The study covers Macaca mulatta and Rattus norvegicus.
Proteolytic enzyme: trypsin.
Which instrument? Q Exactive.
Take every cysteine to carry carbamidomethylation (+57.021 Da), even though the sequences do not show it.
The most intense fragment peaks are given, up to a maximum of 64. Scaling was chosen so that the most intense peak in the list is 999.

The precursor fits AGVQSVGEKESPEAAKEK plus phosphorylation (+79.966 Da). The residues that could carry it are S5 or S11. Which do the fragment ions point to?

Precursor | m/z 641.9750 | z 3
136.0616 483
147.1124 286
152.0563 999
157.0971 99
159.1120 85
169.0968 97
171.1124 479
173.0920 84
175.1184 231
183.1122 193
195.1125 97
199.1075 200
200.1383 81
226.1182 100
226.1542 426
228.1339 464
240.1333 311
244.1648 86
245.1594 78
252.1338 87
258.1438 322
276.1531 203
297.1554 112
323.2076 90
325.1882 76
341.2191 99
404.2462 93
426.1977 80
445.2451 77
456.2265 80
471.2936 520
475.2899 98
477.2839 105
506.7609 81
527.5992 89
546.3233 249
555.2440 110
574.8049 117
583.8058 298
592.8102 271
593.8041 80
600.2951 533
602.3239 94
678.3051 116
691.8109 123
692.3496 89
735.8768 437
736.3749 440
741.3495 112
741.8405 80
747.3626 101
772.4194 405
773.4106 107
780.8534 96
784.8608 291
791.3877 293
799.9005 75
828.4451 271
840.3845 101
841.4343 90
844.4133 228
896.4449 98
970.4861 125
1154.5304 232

The site is S11, that is, AGVQSVGEKES(ph)PEAAKEK. Ion evidence (y12 2+ at 691.8109 and y13 2+ at 741.3495) fits S11, not S5.

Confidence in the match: very strong, 99%
Fragment matches: y1 = 147.1124, y2 = 276.1531, y3 = 404.2462, y4 = 475.2899, y5 = 546.3233, y7 = 772.4194, y12 2+ = 691.8109, y13 2+ = 741.3495, y14 2+ = 784.8608, b3 = 228.1339, y2-H2O = 258.1438, y8-H3PO4 = 841.4343, y9-H3PO4 = 970.4861, y13-H3PO4 2+ = 692.3496, y14-H3PO4 2+ = 735.8768, y15-H3PO4 2+ = 799.9005, y15-NH3 2+ = 840.3845, b5-NH3 = 426.1977, a3 = 200.1383, y14-H3PO4 2+ 13C = 736.3749